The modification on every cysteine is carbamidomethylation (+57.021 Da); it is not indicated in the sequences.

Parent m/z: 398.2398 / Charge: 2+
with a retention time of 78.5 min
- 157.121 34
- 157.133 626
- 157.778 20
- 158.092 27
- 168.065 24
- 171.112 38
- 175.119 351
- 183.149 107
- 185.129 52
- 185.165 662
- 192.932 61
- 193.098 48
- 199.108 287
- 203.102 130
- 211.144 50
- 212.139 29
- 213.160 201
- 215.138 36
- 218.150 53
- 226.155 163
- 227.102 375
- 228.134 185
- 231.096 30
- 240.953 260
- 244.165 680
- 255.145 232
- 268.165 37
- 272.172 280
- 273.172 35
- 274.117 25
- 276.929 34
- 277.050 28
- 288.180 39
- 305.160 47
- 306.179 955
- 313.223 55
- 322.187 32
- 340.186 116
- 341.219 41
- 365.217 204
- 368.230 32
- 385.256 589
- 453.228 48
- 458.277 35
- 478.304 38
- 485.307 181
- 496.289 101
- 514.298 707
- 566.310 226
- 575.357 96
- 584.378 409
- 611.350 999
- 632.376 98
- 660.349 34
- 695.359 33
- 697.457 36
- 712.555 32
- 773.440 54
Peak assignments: 175.119 -> y1, 272.172 -> y2, 385.256 -> y3, 514.298 -> y4, 611.350 -> y5, 306.179 -> y5^2, 185.129 -> b2, 158.092 -> y1-NH3, 255.145 -> y2-NH3, 368.230 -> y3-NH3, 496.289 -> y4-H2O, 157.133 -> a2, 183.149 -> int IP-CO, 199.108 -> int PE-CO, 211.144 -> int IP, 227.102 -> int PE, 340.186 -> int IPE
Interpretation: AIPEIPR (0.50); or AIPELPR (0.50)
I/L variants: identical fragment masses.

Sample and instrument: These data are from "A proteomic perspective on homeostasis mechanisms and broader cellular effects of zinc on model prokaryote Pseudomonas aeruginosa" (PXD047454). The sample originates from Pseudomonas aeruginosa PAO1. Sample conditions: material: cells; medium: M9 minimal medium; time: 16 h (mid-log phase). The peptides come from proteins digested with trypsin. The experiment used Q Exactive as its mass spectrometer.